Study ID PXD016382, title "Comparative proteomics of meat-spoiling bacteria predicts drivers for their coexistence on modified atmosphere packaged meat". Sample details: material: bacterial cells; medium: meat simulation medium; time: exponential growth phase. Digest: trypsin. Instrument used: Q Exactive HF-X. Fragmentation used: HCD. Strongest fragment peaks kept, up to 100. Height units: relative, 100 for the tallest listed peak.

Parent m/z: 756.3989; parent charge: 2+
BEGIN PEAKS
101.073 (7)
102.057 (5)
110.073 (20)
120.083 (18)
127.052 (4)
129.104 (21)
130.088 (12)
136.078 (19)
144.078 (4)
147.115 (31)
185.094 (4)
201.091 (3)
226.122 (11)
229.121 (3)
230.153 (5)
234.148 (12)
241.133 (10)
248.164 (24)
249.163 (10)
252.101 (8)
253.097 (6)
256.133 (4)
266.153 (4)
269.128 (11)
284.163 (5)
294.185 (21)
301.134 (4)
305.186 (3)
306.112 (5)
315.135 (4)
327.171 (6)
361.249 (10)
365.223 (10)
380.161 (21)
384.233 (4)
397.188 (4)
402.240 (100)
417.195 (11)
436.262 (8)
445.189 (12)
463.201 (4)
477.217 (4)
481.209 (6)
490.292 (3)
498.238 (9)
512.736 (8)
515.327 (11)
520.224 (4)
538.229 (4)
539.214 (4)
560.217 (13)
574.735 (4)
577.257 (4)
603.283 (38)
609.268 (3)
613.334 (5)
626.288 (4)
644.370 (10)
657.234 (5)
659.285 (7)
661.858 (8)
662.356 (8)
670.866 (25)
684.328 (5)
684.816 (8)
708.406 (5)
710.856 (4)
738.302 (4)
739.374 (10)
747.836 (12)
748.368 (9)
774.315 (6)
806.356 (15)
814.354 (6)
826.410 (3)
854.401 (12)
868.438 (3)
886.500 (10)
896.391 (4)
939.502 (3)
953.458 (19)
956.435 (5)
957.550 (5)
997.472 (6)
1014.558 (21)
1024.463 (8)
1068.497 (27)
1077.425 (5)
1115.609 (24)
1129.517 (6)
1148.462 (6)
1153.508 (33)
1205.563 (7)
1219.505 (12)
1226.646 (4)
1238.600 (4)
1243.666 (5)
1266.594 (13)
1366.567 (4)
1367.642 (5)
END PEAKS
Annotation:
101.073: imm(Q)
102.057: imm(E)
129.104: y1-H2O
130.088: y1-NH3
144.078: a1
147.115: y1
234.148: y2
241.133: a2
252.101: b2-NH3
256.133: int(PAS)
269.128: b2
305.186: y3
327.171: int(PQT)
380.161: b3-NH3
384.233: y4-H2O
397.188: b3
402.240: y4
481.209: b4-NH3
498.238: b4
515.327: y5
538.229: b5-NH3
609.268: b6-NH3
613.334: y12-H2O²⁺
644.370: y6
661.858: y13-H2O²⁺
662.356: y13-NH3²⁺
670.866: y13²⁺
886.500: y8
997.472: b9
1014.558: y10
1115.609: y11
1226.646: y12-NH3
1243.666: y12
Shortlist: {"(+57.02)-NPQTGAEIEIPASK": "low, 60%"}
Measured neutral mass: 1510.783 Da